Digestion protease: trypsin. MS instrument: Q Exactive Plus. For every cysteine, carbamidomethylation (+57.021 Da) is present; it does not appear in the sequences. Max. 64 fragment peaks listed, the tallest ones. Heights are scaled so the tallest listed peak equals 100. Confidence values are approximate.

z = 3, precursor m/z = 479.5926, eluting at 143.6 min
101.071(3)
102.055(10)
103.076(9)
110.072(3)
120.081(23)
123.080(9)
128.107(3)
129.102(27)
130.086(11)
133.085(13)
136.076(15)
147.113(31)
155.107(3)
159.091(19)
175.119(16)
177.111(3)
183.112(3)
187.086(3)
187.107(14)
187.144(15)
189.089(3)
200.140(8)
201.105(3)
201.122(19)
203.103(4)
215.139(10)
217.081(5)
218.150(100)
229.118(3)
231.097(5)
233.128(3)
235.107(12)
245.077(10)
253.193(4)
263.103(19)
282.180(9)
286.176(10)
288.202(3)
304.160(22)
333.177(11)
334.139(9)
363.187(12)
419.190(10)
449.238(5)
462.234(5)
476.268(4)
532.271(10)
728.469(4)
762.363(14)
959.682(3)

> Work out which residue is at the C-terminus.
That is arginine (R).

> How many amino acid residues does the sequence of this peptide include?
12 residues in total.

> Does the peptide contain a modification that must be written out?
No, nothing to report.

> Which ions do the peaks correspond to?
- y1 +R, 175.12
- y2 +E, 304.16
- y3 +D, 419.19
- y4 +L, 532.27
- y6 +TE, 762.36
- b2 +TL, 215.14
- b3 +A, 286.18
- b4 +Y, 449.24
- a2, 187.14
- Imm-E, 102.06
- Imm-Y, 136.08

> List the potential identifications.
TLAYIITELDER 99%

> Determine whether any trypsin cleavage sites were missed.
Zero.

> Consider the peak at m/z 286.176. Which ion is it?
That's b3 at m/z 286.176, in other words the first 3 residues (TLA), charge 1+.

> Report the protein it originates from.
V-type proton ATPase subunit D (Atp6v1d, P57746), residues 183 to 194.